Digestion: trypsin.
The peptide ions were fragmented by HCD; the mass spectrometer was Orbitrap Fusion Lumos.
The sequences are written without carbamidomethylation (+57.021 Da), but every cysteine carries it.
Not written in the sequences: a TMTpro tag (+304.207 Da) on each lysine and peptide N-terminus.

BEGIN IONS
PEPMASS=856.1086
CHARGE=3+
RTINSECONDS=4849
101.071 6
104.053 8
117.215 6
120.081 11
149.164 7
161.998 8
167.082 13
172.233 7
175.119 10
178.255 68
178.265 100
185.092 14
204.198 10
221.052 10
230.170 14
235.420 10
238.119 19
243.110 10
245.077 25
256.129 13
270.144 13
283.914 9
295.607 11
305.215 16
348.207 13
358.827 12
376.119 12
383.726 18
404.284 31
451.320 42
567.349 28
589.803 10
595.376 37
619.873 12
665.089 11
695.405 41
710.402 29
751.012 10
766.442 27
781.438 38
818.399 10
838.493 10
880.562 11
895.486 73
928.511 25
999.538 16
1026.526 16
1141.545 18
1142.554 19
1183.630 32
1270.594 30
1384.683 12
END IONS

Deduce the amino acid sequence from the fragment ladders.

The precursor has m/z 856.1086 and charge 3+, which gives a neutral mass of 2565.304 Da.

y series, read from the C-terminus, beginning at water plus a proton (19.018):
y1 451.320: +432.302 = K(+304.21)
y3 595.376: +144.056 = tentatively G + S, order unknown
y4 710.402: +115.026 = D
y5 781.438: +71.036 = A
y6 928.511: +147.073 = F
y7 999.538: +71.027 = A
y9 1183.630: +184.092 = tentatively P + S, order unknown
Whole peptide (MH+) minus the last y ion: 1382.68 = residues not identified by this step

b ladder (N-terminus first), start = proton (1.007):
b1 404.284: +403.277 = V with the terminal +304.21
b2 567.349: +163.065 = Y
b3 695.405: +128.056 = Q
b4 766.442: +71.037 = A
b5 895.486: +129.044 = E
b6 1026.526: +131.040 = M
b7 1141.545: +115.019 = D
b8 1270.594: +129.049 = E

From b 1270.594, y 1183.630 and the neutral mass: 113.09 = L/I

Reading, N- to C-terminus: VYQAEMDEL{184.092}AFAD{144.056}K (unresolved stretches are given as masses). Any L could be I.

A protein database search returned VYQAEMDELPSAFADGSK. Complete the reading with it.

184.092 = PS (calculated 184.085)
144.056 = GS (calculated 144.053)
Its calculated mass is 2565.292 Da, and the precursor gives 2565.304.

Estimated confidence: 0.99
Ions assigned: 101.071 Imm-Q, 104.053 Imm-M, 120.081 Imm-F, 167.082 int(PS-H2O), 185.092 int(PS), 238.119 int(PSA-H2O), 245.077 int(DE), 256.129 int(PSA), 305.215 intact tag, 376.119 int(EMD), 404.284 b1, 451.320 y1, 567.349 b2, 595.376 y3, 695.405 b3, 710.402 y4, 766.442 b4, 781.438 y5, 895.486 b5, 928.511 y6, 999.538 y7, 1026.526 b6, 1141.545 b7, 1142.554 b7 M+1, 1183.630 y9, 1270.594 b8